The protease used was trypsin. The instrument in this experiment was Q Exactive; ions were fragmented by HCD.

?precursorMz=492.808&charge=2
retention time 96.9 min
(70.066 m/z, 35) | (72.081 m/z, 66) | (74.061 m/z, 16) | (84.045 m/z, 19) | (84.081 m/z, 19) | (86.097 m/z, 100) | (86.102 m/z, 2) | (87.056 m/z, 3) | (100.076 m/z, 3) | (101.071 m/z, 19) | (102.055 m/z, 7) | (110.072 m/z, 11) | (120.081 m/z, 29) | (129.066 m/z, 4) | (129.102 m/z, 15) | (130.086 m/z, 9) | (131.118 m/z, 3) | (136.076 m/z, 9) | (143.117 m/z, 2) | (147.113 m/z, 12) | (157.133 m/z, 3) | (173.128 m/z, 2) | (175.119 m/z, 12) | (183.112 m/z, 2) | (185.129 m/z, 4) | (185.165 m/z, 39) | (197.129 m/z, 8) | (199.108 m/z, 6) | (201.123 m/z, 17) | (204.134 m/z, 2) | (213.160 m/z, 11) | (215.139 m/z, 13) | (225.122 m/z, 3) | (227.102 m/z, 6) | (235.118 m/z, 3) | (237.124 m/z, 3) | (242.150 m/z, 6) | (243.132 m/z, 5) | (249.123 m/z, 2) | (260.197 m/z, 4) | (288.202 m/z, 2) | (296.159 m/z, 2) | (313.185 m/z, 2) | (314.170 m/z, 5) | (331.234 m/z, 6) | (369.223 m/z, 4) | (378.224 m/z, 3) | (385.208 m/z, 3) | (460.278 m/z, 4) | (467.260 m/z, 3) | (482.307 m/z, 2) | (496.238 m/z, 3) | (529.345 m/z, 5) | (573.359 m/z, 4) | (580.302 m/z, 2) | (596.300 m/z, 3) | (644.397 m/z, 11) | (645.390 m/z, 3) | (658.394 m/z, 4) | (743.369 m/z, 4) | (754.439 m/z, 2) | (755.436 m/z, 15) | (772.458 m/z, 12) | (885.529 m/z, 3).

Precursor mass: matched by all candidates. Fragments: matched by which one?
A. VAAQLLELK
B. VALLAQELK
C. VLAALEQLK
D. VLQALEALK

Candidate D, VLQALEALK. b and y ions matched: 4 for A, 3 for B, 5 for C and 8 for D.

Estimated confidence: secure
Annotation: 72.081 [immonium V], 84.045 [immonium E-H2O], 84.081 [immonium K-NH3], 86.097 [immonium L/I], 101.071 [immonium Q], 102.055 [immonium E], 129.102 [y1-H2O], 130.086 [y1-NH3], 147.113 [y1], 157.133 [int AL-CO], 185.129 [int AL], 185.165 [a2], 213.160 [b2], 215.139 [int LE-CO], 225.122 [int LE-H2O], 242.150 [int LQ], 243.132 [int LE], 260.197 [y2], 296.159 [int ALE-H2O], 313.185 [int LQA], 314.170 [int ALE], 331.234 [y3], 385.208 [int ALEA], 460.278 [y4], 573.359 [y5], 644.397 [y6], 754.439 [y7-H2O], 755.436 [y7-NH3], 772.458 [y7]